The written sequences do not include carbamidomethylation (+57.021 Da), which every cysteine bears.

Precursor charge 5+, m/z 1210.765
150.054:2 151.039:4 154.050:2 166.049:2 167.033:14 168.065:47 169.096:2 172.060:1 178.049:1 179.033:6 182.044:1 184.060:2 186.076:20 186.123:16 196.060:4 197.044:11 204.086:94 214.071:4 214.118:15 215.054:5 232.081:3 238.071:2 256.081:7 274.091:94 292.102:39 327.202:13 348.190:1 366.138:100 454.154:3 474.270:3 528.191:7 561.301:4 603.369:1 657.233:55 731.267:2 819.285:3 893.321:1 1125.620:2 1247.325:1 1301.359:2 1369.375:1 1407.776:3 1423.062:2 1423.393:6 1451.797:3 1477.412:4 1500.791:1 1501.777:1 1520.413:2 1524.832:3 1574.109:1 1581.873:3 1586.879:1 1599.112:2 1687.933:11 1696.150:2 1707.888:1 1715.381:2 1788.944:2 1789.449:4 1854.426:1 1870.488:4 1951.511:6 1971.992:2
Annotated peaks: no ion series assigned
Potential peptides: not identified
Precursor neutral mass: 6048.789 Da

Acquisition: Experimental condition: material: plasma. The enzyme used for digestion was trypsin. Spectra were acquired by HCD fragmentation.